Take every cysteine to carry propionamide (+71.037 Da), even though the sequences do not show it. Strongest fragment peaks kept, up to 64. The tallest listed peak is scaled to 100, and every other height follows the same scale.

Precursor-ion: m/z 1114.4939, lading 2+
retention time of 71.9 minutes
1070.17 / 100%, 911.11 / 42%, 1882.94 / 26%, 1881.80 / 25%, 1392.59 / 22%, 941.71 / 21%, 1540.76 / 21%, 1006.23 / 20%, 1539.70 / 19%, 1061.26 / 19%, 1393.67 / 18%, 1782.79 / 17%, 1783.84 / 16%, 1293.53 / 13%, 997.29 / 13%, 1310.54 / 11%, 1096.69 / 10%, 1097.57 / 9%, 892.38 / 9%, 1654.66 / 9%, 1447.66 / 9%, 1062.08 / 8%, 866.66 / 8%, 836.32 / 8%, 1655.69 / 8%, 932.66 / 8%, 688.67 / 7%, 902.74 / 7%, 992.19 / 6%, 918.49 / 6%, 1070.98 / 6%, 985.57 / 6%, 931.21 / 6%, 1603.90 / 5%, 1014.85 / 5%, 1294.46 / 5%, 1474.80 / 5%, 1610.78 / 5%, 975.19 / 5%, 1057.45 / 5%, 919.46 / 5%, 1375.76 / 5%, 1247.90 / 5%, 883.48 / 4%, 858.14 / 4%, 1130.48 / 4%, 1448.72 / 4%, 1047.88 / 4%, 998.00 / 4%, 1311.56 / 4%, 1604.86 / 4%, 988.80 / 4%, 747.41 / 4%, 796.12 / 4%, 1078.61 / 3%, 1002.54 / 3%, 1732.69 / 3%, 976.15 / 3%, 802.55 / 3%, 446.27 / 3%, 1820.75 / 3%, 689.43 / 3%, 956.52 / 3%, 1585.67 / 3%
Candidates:
1. DYEPLYHPDYVFDQVEQA	high
Formula: C103H138N22O34; Error: -0.6 ppm; Intensity explained: 67%; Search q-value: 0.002
Interpreted peaks: 446.27 = y4 | 836.32 = y7 | 892.38 = b14^2 | 911.11 = y15^2 | 941.71 = b15^2 | 1006.23 = b16^2 | 1070.17 = b17^2 | 1130.48 = b9 | 1293.53 = b10 | 1294.46 = b10 isotope | 1310.54 = y11 | 1311.56 = y11 isotope | 1392.59 = b11 | 1393.67 = b11 isotope | 1447.66 = y12 | 1448.72 = y12 isotope | 1539.70 = b12 | 1540.76 = b12 isotope | 1610.78 = y13 | 1654.66 = b13 | 1655.69 = b13 isotope | 1782.79 = b14 | 1783.84 = b14 isotope | 1820.75 = y15 | 1881.80 = b15 | 1882.94 = b15 isotope

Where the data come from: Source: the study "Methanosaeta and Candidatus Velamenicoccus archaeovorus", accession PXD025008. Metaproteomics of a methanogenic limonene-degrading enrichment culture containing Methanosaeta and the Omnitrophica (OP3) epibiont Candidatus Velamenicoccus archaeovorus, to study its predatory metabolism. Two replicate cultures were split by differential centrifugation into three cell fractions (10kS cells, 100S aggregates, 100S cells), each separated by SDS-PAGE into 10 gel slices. Sample conditions: run type: fraction series; organism: Methanosaeta and Candidatus Velamenicoccus archaeovorus (enrichment culture); material: cells; medium: methanogenic medium with limonene as carbon source; extract: 10 000 S pellet (10kS cells); fraction: gel slice 10. Enzyme: trypsin. Mass spectrometer: LTQ Orbitrap Velos. Fragmentation method: CID. Expect fragment mass errors of up to 0.5 m/z.